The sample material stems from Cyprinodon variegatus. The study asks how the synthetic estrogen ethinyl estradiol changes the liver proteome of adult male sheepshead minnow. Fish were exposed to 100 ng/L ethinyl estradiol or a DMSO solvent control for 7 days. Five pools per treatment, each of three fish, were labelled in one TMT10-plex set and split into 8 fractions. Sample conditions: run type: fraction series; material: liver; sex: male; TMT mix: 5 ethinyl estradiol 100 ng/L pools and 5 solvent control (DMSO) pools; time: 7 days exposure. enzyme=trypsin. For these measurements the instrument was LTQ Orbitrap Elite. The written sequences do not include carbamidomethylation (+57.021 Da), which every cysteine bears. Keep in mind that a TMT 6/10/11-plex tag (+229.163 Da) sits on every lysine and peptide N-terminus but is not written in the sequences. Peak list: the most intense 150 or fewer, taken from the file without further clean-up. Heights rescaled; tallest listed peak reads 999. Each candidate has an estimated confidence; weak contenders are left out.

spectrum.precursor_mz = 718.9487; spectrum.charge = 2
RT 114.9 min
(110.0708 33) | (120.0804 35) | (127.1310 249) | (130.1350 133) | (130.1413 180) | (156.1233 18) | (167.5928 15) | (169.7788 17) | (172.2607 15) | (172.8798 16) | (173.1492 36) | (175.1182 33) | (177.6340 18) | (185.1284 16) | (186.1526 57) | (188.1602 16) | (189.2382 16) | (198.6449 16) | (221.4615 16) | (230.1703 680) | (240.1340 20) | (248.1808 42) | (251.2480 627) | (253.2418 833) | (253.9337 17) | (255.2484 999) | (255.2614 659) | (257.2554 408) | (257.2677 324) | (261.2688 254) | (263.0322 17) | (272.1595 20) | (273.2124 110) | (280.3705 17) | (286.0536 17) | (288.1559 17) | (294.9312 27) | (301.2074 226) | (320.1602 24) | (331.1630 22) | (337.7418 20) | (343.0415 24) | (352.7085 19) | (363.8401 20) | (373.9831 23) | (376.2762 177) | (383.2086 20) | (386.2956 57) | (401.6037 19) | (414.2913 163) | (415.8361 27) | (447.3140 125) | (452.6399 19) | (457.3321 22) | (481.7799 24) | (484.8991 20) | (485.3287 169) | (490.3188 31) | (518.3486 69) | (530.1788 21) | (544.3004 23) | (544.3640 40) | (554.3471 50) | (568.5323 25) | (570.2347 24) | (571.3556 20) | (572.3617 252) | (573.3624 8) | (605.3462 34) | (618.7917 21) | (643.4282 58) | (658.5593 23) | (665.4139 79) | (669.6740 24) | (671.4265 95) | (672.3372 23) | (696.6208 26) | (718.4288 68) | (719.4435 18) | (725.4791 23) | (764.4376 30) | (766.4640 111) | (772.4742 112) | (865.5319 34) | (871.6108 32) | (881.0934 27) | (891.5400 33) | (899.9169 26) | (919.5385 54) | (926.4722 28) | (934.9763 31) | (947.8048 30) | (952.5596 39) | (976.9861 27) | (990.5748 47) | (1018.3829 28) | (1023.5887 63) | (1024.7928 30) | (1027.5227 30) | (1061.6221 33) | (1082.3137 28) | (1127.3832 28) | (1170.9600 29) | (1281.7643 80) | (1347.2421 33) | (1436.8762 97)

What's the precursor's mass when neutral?
Computed: 1435.883 Da. Method: (m/z − 1.00728) × 2.

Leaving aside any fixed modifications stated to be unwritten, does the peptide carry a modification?
No, there is none to report.

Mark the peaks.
[(376.2762, "y1"), (447.3140, "y2"), (518.3486, "y3"), (665.4139, "y4"), (766.4640, "y5"), (865.5319, "y6"), (952.5596, "y7"), (1023.5887, "y8"), (301.2074, "b1"), (414.2913, "b2"), (485.3287, "b3"), (572.3617, "b4"), (671.4265, "b5"), (772.4742, "b6"), (919.5385, "b7"), (990.5748, "b8"), (1061.6221, "b9"), (554.3471, "b4-H2O"), (273.2124, "a1"), (386.2956, "a2"), (457.3321, "a3"), (544.3640, "a4"), (643.4282, "a5"), (1436.8762, "prec"), (272.1595, "int LAS"), (288.1559, "int SVT"), (320.1602, "int TFA"), (120.0804, "immonium F"), (230.1703, "tag ion"), (127.1310, "reporter ion"), (130.1350, "reporter ion"), (130.1413, "reporter ion"), (573.3624, "b4 isotope")]

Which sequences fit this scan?
ALASVTFAAK (confidence 99%)

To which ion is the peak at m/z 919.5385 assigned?
The peak at m/z 919.5385 is the ion b7, which here means the first 7 residues (ALASVTF), charge 1+.